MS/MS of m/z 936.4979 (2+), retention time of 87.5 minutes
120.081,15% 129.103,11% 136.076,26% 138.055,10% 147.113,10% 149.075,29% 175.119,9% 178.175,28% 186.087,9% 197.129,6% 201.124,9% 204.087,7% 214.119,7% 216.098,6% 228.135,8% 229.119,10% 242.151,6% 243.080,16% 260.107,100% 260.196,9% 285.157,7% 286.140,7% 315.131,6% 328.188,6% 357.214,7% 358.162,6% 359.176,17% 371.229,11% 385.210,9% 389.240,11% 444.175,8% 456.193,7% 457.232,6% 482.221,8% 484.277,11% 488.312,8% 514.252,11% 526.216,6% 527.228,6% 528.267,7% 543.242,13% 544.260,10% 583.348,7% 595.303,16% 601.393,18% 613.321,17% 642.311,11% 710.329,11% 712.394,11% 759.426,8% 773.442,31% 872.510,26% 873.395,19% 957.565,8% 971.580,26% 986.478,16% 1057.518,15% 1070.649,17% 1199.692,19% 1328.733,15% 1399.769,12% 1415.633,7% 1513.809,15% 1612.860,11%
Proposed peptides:
1. MQVNAEEVVVGDLVEIK (99%)
Formula: C81H138N20O28S | Precursor error: +5.5 ppm | Bond coverage: 14 of 16 | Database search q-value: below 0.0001 | Neutral mass: 1870.981 Da | Order taken from the database: M1-Q2, G11-D12
Marked peaks:
120.081,15%(n/a) 129.103,11%(y(1)-18) 136.076,26%(n/a) 138.055,10%(n/a) 147.113,10%(y(1)) 149.075,29%(n/a) 175.119,9%(n/a) 178.175,28%(n/a) 186.087,9%(int NA) 197.129,6%(n/a) 201.124,9%(int EV-28) 204.087,7%(n/a) 214.119,7%(int VN) 216.098,6%(n/a) 228.135,8%(int QV) 229.119,10%(int EV) 242.151,6%(n/a) 243.080,16%(b(2)-17) 260.107,100%(b(2)) 260.196,9%(y(2)) 285.157,7%(int VNA) 286.140,7%(int GDL) 315.131,6%(int NAE) 328.188,6%(int EVV) 357.214,7%(n/a) 358.162,6%(int EEV) 359.176,17%(b(3)) 371.229,11%(y(3)-18) 385.210,9%(int VGDL) 389.240,11%(y(3)) 444.175,8%(int NAEE) 456.193,7%(b(4)-17) 457.232,6%(int EEVV) 482.221,8%(n/a) 484.277,11%(n/a) 488.312,8%(y(4)) 514.252,11%(n/a) 526.216,6%(n/a) 527.228,6%(b(5)-17) 528.267,7%(n/a) 543.242,13%(n/a) 544.260,10%(b(5)) 583.348,7%(n/a) 595.303,16%(n/a) 601.393,18%(y(5)) 613.321,17%(n/a) 642.311,11%(n/a) 710.329,11%(n/a) 712.394,11%(n/a) 759.426,8%(n/a) 773.442,31%(y(7)) 872.510,26%(y(8)) 873.395,19%(n/a) 957.565,8%(n/a) 971.580,26%(y(9)) 986.478,16%(n/a) 1057.518,15%(n/a) 1070.649,17%(y(10)) 1199.692,19%(y(11)) 1328.733,15%(y(12)) 1399.769,12%(y(13)) 1415.633,7%(n/a) 1513.809,15%(y(14)) 1612.860,11%(n/a)

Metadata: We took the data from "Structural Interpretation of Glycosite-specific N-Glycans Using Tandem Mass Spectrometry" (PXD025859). Sample conditions: organism: Mus musculus; material: brain; treatment: untreated; extract: MAX glycopeptide enrichment. Digest: trypsin. Instrument = Orbitrap Fusion Lumos; fragmentation = HCD.